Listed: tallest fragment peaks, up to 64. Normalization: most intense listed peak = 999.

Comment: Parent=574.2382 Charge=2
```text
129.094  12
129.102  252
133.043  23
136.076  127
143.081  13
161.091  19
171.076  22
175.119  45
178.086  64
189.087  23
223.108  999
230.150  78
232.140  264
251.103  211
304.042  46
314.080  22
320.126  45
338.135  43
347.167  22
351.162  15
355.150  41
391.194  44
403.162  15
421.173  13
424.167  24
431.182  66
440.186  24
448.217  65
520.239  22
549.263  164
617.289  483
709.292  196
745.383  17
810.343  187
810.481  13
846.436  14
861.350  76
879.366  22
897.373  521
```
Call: SYSTC[Carbamidomethyl]TTDGR
Est. probability: 0.99
Alternative assignments: none
Modified residues: carbamidomethylation on C5; Theoretical neutral mass: 1146.4612 Da; Precursor mass error: +0.6 ppm; Matched intensity: 71%; Measured neutral mass: 1146.462 Da
Interpreted peaks: 133.043 -> immonium C(cam) | 136.076 -> immonium Y | 161.091 -> internal-ST-28 | 171.076 -> internal-ST-18 | 175.119 -> y1 | 189.087 -> internal-ST | 223.108 -> a2 | 232.140 -> y2 | 251.103 -> b2 | 320.126 -> b3-18 | 338.135 -> b3 | 347.167 -> y3 | 355.150 -> y6^2 | 421.173 -> b4-18 | 440.186 -> y8-18^2 | 448.217 -> y4 | 549.263 -> y5 | 709.292 -> y6 | 810.343 -> y7 | 879.366 -> y8-18 | 897.373 -> y8

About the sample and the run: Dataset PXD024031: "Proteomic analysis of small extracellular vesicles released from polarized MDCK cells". Sample species: Canis lupus familiaris. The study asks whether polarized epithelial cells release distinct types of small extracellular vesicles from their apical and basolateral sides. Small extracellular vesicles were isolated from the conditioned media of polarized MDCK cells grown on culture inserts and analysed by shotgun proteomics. Recorded for this sample: strain: MDCK; material: small extracellular vesicles (100,000 g pellet) from conditioned medium; medium: culture medium without fetal bovine serum. The protease here was trypsin. These spectra were measured on Q Exactive.